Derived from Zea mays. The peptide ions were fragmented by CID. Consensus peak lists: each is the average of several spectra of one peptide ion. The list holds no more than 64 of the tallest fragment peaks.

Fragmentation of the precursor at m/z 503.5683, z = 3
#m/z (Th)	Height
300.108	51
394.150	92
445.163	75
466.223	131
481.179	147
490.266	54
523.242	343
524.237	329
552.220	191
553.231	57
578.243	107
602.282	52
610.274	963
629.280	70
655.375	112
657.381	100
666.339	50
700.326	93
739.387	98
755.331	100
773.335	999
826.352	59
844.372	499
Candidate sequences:
#1 ASTEYIAYSGDGFK (confidence 90%)
Modified residues: none; Explained intensity: 74%; Order taken from the database: A1-Y5, D11-K14
Fragment matches: TEY internal at 394.150 | y4 at 466.223 | STEY internal at 481.179 | y5 at 523.242 | b5 at 552.220 | b5 isotope at 553.231 | y6 at 610.274 | y7-H2O at 755.331 | y7 at 773.335 | y8 at 844.372